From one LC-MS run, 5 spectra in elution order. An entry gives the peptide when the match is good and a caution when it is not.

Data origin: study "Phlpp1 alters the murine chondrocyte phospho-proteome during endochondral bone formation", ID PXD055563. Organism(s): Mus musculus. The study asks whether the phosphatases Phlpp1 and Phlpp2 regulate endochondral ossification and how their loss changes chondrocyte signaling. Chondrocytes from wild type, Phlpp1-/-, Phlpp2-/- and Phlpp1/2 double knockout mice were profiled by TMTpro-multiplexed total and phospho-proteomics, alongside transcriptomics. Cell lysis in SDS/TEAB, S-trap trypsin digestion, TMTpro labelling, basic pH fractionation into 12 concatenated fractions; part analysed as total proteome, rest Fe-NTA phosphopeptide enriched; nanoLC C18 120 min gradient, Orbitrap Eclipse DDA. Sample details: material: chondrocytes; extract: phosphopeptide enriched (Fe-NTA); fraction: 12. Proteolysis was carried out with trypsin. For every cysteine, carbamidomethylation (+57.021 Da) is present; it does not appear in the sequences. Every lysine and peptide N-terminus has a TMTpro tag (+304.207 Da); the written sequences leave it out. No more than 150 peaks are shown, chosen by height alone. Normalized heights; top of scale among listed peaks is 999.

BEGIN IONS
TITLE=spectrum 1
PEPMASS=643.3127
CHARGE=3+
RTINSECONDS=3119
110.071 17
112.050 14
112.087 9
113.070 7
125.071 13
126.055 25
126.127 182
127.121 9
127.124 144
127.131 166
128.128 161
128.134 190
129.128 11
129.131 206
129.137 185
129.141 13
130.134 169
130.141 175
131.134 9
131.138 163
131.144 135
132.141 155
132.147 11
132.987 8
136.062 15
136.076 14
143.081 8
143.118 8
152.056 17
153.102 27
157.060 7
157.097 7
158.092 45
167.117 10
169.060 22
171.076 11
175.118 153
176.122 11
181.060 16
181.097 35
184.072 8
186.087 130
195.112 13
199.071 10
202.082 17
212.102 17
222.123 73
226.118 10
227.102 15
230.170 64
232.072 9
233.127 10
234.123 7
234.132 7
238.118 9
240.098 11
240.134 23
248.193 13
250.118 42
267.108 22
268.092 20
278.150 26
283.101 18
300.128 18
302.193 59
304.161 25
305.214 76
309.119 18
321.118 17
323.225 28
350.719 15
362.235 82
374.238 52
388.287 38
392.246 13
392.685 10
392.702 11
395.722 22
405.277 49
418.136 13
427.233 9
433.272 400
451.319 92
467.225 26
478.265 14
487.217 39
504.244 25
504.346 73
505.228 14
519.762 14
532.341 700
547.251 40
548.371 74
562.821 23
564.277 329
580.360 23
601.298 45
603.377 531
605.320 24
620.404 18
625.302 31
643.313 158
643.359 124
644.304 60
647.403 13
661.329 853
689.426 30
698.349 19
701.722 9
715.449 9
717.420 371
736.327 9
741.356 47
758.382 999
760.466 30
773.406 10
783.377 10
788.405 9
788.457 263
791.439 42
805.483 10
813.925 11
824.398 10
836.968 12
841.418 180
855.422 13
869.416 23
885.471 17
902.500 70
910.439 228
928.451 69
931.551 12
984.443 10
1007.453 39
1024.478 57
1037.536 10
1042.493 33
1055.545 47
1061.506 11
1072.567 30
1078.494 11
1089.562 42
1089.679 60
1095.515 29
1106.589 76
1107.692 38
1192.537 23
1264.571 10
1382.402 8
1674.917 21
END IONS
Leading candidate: GAVANANST(+79.97)PPPYER
How sure: 95%
Runners-up: nothing close
Monoisotopic mass: 1926.9161 Da
Precursor mass error: +0.1 ppm
Order not fixed by the main ion series: S8-T9
What each peak is: y6 (758.382), y5 (661.329), b3 (532.341), b4 (603.377), b2 (433.272), b5 (717.420), y4 (564.277), b6 (788.457), tag reporter (129.131), tag reporter (128.134), tag reporter (129.137), tag reporter (126.127), y7-H3PO4 (841.418), tag reporter (130.141), tag reporter (130.134), tag reporter (127.131), tag reporter (131.138), tag reporter (128.128), precursor+++ (643.313), tag reporter (132.141), y1 (175.118), tag reporter (127.124), tag reporter (131.144), internal AN (186.087), b1 (362.235), tag ion (305.214), a3 (504.346), b7 (902.500), y8-H3PO4 (928.451), a2 (405.277), y6-NH3 (741.356), y1-NH3 (158.092), y4-NH3 (547.251), internal PPYE (487.217), y9-H3PO4 (1042.493), a6 (760.466), a5 (689.426), b9-H3PO4 (1072.567), y3 (467.225), y2 (304.161), internal NAN (300.128), internal NS (202.082), b7-NH3 (885.471), imm Y (136.076), internal PP (195.112), tag reporter (129.141), tag reporter (132.147), tag reporter (129.128), y1 iso1 (176.122), internal PP-CO (167.117), imm R-NH3 (112.087), tag reporter (131.134), tag reporter (127.121), internal NS-H2O (184.072)

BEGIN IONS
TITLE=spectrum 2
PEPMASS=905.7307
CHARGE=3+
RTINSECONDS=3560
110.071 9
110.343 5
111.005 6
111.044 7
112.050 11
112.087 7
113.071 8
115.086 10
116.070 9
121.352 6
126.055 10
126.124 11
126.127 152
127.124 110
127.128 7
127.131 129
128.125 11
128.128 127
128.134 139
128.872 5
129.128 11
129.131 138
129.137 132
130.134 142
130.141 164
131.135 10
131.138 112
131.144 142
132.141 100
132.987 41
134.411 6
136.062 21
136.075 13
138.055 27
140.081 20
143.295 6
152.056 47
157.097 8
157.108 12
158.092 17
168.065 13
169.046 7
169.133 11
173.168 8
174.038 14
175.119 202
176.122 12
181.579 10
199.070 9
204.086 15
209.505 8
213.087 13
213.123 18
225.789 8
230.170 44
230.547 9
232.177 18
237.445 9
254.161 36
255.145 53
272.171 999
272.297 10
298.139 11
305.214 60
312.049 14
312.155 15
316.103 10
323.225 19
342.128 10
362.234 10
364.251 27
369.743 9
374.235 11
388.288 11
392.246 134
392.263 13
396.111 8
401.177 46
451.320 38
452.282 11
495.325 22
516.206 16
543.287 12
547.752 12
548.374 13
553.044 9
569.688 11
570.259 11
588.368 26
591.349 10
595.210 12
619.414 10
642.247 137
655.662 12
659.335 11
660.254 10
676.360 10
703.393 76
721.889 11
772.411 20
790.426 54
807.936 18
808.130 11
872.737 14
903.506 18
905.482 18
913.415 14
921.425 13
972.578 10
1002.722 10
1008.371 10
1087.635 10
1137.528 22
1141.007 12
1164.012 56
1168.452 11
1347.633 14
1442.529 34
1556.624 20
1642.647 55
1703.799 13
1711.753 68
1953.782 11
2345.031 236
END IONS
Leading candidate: SPVDSLSSSSSSYDGS(+79.97)DREDPR at M+1
How sure: 60%
Runners-up: SPVDSLS(+79.97)SSSSSYDGSDREDPR at M+1, 10%; SPVDSLSS(+79.97)SSSSYDGSDREDPR at M+1, 5%; something else, 25%
The peaks do not settle the modification site.
What each peak is for the first candidate: y2 (272.171), b20-H3PO4 (2345.031), y1 (175.119), tag reporter (130.141), tag reporter (126.127), tag reporter (131.144), tag reporter (130.134), tag reporter (128.134), tag reporter (129.131), b1 (392.246), tag reporter (129.137), tag reporter (127.131), tag reporter (128.128), tag reporter (131.138), tag reporter (127.124), tag reporter (132.141), b4 (703.393), tag ion (305.214), b5 (790.426), y2-NH3 (255.145), internal DRE (401.177), y2-H2O (254.161), a1 (364.251), b3 (588.368), b5-H2O (772.411), b6 (903.506), y1-NH3 (158.092), internal DRED (516.206), internal PVD (312.155), precursor-H3PO4+++ (872.737), y8-H3PO4 (913.415), b14 (1703.799), imm Y (136.075), internal DP (213.087), y1 iso1 (176.122), y1-H2O (157.108), tag reporter (128.125), tag reporter (129.128), tag reporter (126.124), internal EDP (342.128), tag reporter (131.135), tag reporter (127.128), imm R-NH3 (112.087)

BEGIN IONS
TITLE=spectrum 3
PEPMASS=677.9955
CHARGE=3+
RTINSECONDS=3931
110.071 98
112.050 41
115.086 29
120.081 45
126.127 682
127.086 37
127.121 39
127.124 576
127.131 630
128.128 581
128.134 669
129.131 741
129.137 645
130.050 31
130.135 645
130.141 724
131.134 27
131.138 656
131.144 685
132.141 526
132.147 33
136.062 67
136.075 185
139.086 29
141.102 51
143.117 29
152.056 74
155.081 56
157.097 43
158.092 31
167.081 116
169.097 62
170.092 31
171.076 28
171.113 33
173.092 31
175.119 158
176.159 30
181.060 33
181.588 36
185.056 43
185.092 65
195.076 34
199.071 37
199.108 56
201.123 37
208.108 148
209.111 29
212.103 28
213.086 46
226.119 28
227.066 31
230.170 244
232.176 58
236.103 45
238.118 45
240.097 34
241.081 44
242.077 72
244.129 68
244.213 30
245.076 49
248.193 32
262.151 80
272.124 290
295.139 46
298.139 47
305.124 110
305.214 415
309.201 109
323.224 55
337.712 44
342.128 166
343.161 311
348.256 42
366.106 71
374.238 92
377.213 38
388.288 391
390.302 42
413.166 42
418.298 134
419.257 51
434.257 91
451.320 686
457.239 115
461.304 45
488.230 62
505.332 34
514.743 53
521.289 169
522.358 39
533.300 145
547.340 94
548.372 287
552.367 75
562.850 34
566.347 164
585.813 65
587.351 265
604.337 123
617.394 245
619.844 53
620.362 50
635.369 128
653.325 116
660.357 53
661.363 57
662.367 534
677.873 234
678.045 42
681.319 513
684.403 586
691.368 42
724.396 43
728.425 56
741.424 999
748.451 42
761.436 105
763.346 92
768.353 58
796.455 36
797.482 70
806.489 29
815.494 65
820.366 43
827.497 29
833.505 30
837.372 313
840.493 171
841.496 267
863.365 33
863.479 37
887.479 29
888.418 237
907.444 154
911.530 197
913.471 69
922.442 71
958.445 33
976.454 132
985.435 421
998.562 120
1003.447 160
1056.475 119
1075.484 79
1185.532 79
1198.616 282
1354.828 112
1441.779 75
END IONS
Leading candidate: ESCSS(+79.97)PSAVGPPLTTR at M+2
How sure: 95%
Runners-up: nothing close
Monoisotopic mass: 2028.9512 Da
Order not fixed by the main ion series: S5-P6, P12-L13
What each peak is: y7 (741.424), tag reporter (129.131), tag reporter (130.141), tag reporter (131.144), tag reporter (126.127), tag reporter (128.134), tag reporter (131.138), tag reporter (129.137), tag reporter (130.135), tag reporter (127.131), y6 (684.403), tag reporter (128.128), tag reporter (127.124), tag reporter (132.141), b3 (681.319), tag ion (305.214), b5-H3PO4 (837.372), y8 iso1 (841.496), y5 (587.351), y9 (911.530), y8 (840.493), b2 (521.289), y1 (175.119), y10 (998.562), a3 (653.325), b1 (434.257), b4 (768.353), y7-NH3 (724.396), tag reporter (127.121), y3 (377.213), tag reporter (132.147), y1-NH3 (158.092), tag reporter (131.134)

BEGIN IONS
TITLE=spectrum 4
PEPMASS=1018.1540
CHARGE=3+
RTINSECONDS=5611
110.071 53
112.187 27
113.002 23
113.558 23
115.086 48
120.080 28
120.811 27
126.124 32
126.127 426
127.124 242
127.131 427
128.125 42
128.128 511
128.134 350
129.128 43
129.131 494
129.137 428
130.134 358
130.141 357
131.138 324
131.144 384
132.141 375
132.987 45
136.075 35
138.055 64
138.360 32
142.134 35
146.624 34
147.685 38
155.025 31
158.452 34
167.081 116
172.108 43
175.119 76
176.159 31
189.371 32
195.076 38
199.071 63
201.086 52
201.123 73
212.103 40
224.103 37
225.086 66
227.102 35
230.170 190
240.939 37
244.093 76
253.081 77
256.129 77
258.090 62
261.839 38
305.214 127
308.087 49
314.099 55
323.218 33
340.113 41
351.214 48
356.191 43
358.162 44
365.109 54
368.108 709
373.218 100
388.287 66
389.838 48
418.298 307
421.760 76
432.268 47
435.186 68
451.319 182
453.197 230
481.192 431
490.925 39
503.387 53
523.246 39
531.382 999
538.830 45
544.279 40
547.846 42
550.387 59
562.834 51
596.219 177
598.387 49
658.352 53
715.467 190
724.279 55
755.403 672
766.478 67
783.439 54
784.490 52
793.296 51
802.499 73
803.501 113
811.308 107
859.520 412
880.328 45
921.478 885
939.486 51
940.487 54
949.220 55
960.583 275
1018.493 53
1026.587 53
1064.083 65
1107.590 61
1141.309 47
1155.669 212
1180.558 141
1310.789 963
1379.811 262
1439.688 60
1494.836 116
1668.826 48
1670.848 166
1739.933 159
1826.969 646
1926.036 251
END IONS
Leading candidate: LLPSSGPCVAEVSTAEEPS(+79.97)PPSTPTR at M+2
How sure: 70%
Runners-up: LLPSSGPCVAEVS(+79.97)TAEEPSPPSTPTR at M+2, 5%; something else, 25%
The peaks do not settle the modification site.
What each peak is for the first candidate: b2 (531.382), y9-H3PO4 (921.478), y7 (755.403), tag reporter (128.128), tag reporter (129.131), tag reporter (129.137), tag reporter (127.131), tag reporter (126.127), b6 (859.520), tag reporter (131.144), tag reporter (132.141), tag reporter (130.134), tag reporter (130.141), tag reporter (128.134), tag reporter (131.138), b1 (418.298), tag reporter (127.124), b4 (715.467), tag ion (305.214), b5 iso1 (803.501), y3 (373.218), y1 (175.119), b5 (802.499), a2 (503.387), y6 (658.352), b5-H2O (784.490), y3-NH3 (356.191), tag reporter (129.128), tag reporter (128.125), tag reporter (126.124)

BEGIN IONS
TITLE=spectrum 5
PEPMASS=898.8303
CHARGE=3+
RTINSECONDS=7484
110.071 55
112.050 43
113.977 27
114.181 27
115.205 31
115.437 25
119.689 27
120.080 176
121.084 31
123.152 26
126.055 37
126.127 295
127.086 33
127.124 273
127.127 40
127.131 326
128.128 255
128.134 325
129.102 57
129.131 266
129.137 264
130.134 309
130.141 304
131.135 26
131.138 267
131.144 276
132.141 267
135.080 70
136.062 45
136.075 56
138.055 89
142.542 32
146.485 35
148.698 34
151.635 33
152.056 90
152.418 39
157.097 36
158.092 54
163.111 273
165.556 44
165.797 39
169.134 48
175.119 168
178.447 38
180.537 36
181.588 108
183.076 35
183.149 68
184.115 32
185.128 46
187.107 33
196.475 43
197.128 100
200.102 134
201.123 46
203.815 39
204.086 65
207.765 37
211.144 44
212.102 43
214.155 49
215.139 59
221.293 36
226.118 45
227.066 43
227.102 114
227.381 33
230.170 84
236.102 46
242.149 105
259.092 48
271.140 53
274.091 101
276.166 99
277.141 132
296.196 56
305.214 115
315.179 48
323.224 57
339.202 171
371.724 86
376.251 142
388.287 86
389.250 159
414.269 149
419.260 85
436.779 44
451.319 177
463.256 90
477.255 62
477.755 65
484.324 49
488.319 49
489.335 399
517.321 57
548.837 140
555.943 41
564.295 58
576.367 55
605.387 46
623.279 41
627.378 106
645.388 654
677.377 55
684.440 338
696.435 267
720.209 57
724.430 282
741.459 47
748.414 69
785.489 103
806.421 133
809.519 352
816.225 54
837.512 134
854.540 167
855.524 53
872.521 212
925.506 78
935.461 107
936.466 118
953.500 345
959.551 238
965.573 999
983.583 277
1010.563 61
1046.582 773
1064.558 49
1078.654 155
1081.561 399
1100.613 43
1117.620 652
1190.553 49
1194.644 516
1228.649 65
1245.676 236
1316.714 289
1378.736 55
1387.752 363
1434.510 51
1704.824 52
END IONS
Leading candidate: ALSS(+79.97)PLQLLAAQASSSTPVVITR
How sure: 98%
Runners-up: nothing close
Monoisotopic mass: 2693.4689 Da
Precursor mass error: +0.0 ppm
Order not fixed by the main ion series: S4-L6, P18-V19
What each peak is: y10 (1046.582), b4-H3PO4 (645.388), y11 (1117.620), b8 (1194.644), b2 (489.335), b7 (1081.561), y14 (1387.752), b6 (953.500), y6 (684.440), tag reporter (127.131), tag reporter (128.134), tag reporter (130.134), tag reporter (130.141), tag reporter (126.127), y13 (1316.714), b7-H3PO4 (983.583), tag reporter (131.144), tag reporter (127.124), tag reporter (131.138), tag reporter (132.141), tag reporter (129.131), tag reporter (129.137), tag reporter (128.128), y9 (959.551), y12 (1245.676), y8 (872.521), internal PLQ (339.202), y1 (175.119), y3 (389.250), b1 (376.251), internal AQ (200.102), tag ion (305.214), internal LQ (242.149), y7 (785.489), internal PV (197.128), y2 (276.166), a6 (925.506), internal PL-CO (183.149), y12-NH3 (1228.649), internal IT (215.139), internal PVV (296.196), b3 (576.367), y1-NH3 (158.092), internal AAQ (271.140), b6-H3PO4 (855.524), internal LQ-CO (214.155), y4 (488.319), internal PV-CO (169.134), internal LA (185.128), internal LS (201.123), internal PL (211.144), tag reporter (127.127), tag reporter (131.135)